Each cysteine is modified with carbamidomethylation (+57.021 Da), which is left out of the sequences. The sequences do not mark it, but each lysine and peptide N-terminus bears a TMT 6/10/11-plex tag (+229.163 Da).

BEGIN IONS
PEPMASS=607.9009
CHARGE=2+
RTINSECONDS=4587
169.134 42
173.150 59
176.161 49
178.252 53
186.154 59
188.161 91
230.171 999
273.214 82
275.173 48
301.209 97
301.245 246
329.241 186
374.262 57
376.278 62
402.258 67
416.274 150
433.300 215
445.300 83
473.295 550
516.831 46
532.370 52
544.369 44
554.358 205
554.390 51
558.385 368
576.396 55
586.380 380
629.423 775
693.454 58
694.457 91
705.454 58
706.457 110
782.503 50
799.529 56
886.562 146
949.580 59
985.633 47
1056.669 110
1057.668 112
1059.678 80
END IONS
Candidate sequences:
* VSGIPVKG (prob. 0.99)
Elemental formula: C50[13C]8H101N11[15N]2O14
Calculated mass: 1213.7800 Da
Error: +6.0 ppm
Bond coverage: 6 of 7
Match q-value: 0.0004
Protein's organism: Desulfitobacterium hafniense
Stretches of unproven order: K7-G8
Fragment matches:
433.30 y2 +KG
532.37 y3 +V
629.42 y4 +P
799.53 y6 +GI
886.56 y7 +S
329.24 b1 +V
416.27 b2 +S
473.30 b3 +G
586.38 b4 +I
782.50 b6 +PV
301.25 a1
445.30 a3
558.39 a4
554.39 int. PVK
230.17 tag ion

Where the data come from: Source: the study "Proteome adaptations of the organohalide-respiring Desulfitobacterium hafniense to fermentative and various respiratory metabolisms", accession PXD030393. Sample source (organism): Desulfitobacterium hafniense DCB-2. Recorded for this sample: strain: DCB-2; material: cells; extract: OFF-Gel peptide fraction; fraction: 12. Peptides were produced with trypsin as the protease. Fragmentation was carried out by HCD, with Orbitrap Fusion Lumos as the instrument.